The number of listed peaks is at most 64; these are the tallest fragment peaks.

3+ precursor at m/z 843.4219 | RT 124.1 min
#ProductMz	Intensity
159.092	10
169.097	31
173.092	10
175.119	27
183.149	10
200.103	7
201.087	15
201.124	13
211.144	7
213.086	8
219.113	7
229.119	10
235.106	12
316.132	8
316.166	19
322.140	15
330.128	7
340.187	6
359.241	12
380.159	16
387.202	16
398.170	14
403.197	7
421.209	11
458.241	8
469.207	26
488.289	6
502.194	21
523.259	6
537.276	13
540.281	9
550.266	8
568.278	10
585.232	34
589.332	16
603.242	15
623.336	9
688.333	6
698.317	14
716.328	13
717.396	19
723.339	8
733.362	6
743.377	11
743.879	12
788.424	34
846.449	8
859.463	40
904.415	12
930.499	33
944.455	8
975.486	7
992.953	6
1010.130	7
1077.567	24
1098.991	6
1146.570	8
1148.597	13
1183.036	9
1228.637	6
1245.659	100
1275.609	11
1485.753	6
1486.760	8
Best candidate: FSYAVPMSGETIPAFAAAQTEALR
Assignment confidence: 99%
Modifications: none
Formula: C114H174N28O35S
Precursor mass error: +0.9 ppm
Intensity explained: 70%
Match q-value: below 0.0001
From protein: Lipoprotein, putative (SPO1250, Q5LU10)
Observed mass: 2527.244 Da
Annotation: 1245.659 = y12, 859.463 = y8, 788.424 = y7, 930.499 = y9, 169.097 = internal PA, 175.119 = y1, 469.207 = b4, 1077.567 = y10, 502.194 = internal PMSGE, 717.396 = y6, 316.166 = internal PAF, 589.332 = y5, 387.202 = internal PAFA, 380.159 = b3-18, 322.140 = internal SYA, 603.242 = internal PMSGET, 201.087 = internal EA, 398.170 = b3, 1148.597 = y11, 359.241 = y3, 235.106 = b2, 421.209 = internal SYAV, 568.278 = b5, 173.092 = internal EA-28, 183.149 = internal IP-28, 540.281 = a5, 623.336 = y12^2, 550.266 = b5-18, 316.132 = internal PMS, 458.241 = internal PAFAA, 200.103 = internal AQ, 219.113 = internal AF, 211.144 = internal IP, 488.289 = y4, 1228.637 = y12-17
Probable second peptide in the scan: KAPIENWIQLAMDR [z=2] - 733.362 = y6, 846.449 = y7, 1146.570 = y9, 1275.609 = y10, 1485.753 = y12

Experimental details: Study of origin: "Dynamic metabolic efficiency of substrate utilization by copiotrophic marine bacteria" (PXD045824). Species listed for the study: Alteromonas macleodii and Ruegeria pomeroyi DSS-3. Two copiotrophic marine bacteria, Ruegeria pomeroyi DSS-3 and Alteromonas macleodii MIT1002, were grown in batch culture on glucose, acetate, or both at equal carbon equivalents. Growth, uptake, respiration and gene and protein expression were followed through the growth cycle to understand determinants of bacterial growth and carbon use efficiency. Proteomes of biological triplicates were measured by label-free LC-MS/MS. Sample details: strain: DSS-3; material: cells; medium: glucose + acetate. Protein cleavage by trypsin. The experiment used Orbitrap Fusion as its mass spectrometer.